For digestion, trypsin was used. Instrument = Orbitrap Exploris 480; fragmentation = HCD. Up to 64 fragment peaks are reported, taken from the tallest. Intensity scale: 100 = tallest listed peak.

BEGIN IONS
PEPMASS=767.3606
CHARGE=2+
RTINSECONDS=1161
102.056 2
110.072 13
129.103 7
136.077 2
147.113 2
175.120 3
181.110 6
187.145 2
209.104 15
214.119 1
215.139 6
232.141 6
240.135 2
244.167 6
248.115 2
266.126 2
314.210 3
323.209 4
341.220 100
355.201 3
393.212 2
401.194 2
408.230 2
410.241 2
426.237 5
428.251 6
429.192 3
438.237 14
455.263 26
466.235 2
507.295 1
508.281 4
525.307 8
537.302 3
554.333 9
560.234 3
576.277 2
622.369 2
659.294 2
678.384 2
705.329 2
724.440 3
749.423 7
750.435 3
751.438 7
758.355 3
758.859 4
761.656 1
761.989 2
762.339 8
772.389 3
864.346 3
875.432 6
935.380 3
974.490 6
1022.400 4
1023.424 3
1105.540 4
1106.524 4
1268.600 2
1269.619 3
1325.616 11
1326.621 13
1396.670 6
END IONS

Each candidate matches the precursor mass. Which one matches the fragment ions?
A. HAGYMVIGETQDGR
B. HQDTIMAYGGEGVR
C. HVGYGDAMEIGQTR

The answer is A, HAGYMVIGETQDGR. Looking at matched b and y ions, we get 17 for A, 4 for B and 2 for C.

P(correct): 0.99
Fragment ions: 209.104 = b_2; 1326.621 = y_12 isotope; 110.072 = Imm-H; 1325.616 = y_12; 762.339 = y_7; 875.432 = y_8; 232.141 = y_2; 181.110 = a_2; 1396.670 = y_13; 974.490 = y_9; 758.859 = parent-NH3^2+; 1105.540 = y_10; 758.355 = parent-H2O^2+; 175.120 = y_1; 429.192 = b_4; 560.234 = b_5; 772.389 = b_7; 401.194 = a_4; 136.077 = Imm-Y; 248.115 = b_3-H2O; 659.294 = b_6; 266.126 = b_3; 102.056 = Imm-E; 1268.600 = y_11; 576.277 = y_5; 705.329 = y_6